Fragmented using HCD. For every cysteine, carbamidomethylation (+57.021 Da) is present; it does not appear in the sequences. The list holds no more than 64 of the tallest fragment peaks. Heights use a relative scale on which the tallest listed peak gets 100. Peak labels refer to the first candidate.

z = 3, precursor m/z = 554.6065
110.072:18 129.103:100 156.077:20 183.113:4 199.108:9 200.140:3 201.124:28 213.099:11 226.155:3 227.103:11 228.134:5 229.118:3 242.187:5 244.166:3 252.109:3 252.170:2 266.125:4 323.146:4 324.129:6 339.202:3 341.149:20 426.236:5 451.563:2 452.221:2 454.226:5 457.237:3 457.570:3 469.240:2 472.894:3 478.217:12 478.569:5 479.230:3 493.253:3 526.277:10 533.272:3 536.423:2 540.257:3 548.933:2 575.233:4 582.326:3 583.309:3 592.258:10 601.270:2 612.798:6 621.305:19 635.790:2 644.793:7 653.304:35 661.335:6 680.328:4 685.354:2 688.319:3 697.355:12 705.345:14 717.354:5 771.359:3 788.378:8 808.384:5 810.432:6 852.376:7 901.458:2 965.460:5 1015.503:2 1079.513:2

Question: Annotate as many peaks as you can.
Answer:
m/z 156.077: y1
m/z 213.099: y2
m/z 478.217: y4
m/z 592.258: y5
m/z 705.345: y6
m/z 852.376: y7
m/z 965.460: y8
m/z 1079.513: y9
m/z 540.257: y9(2+)
m/z 653.304: y11(2+)
m/z 717.354: y12(2+)
m/z 478.569: y12(3+)
m/z 229.118: b2
m/z 583.309: b5
m/z 697.355: b6
m/z 810.432: b7
m/z 661.335: b11(2+)
m/z 323.146: y3-18
m/z 324.129: y3-17
m/z 575.233: y5-17
m/z 688.319: y6-17
m/z 788.378: y7-64
m/z 1015.503: y9-64
m/z 621.305: y11-64(2+)
m/z 644.793: y11-17(2+)
m/z 685.354: y12-64(2+)
m/z 339.202: b3-18
m/z 680.328: b6-17
m/z 201.124: a2
m/z 533.272: p-64(3+)
m/z 548.933: p-17(3+)
m/z 199.108: int PE-28
m/z 200.140: int NI-28
m/z 226.155: int KP
m/z 227.103: int PE
m/z 228.134: int NI
m/z 242.187: int LK
m/z 252.109: int NH
m/z 266.125: int HQ
m/z 341.149: int PEN
m/z 469.240: int KPEN
m/z 493.253: int LNHQ
m/z 601.270: int PENIM[Oxidation]
m/z 110.072: Imm-H

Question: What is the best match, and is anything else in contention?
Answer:
#1 DLKPENIM[Oxidation]LNHQGH (confidence 99%)